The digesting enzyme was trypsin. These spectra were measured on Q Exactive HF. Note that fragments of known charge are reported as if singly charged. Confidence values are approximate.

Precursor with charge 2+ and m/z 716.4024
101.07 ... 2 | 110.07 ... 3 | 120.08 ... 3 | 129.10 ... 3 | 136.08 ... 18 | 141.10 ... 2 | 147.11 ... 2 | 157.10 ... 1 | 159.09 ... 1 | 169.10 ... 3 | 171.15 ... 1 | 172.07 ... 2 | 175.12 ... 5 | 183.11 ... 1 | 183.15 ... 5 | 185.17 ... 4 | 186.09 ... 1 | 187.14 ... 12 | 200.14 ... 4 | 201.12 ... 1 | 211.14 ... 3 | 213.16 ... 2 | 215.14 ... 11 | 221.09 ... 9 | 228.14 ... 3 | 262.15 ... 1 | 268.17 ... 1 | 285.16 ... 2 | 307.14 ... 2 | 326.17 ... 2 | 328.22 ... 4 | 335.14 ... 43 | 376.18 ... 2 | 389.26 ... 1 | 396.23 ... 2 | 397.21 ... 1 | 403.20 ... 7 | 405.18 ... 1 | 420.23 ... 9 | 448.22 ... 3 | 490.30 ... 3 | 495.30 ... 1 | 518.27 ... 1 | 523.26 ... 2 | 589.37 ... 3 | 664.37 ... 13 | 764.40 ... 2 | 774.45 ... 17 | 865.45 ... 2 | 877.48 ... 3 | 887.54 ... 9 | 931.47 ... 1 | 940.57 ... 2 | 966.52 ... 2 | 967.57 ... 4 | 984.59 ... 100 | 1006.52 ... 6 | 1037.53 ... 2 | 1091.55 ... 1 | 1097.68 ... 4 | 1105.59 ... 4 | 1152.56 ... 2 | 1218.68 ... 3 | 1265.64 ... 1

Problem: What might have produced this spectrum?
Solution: YGNLPLGQVTTLR
Conf.: secure, 99%
Other contenders: none close

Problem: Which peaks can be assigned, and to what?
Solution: 101.07 -> immonium Q; 136.08 -> immonium Y; 172.07 -> GN internal; 175.12 -> y1; 183.11 -> VT-18 internal; 183.15 -> LP-28 internal; 186.09 -> GQ internal; 187.14 -> TL-28 internal; 200.14 -> NL-28 internal; 201.12 -> VT internal; 211.14 -> LP internal; 215.14 -> TL internal; 221.09 -> b2; 228.14 -> NL internal; 268.17 -> PLG internal; 285.16 -> GNL internal; 307.14 -> a3; 335.14 -> b3; 389.26 -> y3; 396.23 -> PLGQ internal; 420.23 -> a4; 448.22 -> b4; 490.30 -> y4; 495.30 -> PLGQV internal; 589.37 -> y5; 774.45 -> y7; 887.54 -> y8; 967.57 -> y9-17; 984.59 -> y9; 1097.68 -> y10

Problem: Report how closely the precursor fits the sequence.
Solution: The calculated value is m/z 716.4014, and the resulting error is +1.5 ppm.

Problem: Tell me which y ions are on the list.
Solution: y1, y3, y4, y5, y7, y8, y9 and y10.

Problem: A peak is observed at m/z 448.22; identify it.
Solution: The signal at m/z 448.22 is annotated b4: the first 4 residues (YGNL), charge 1+.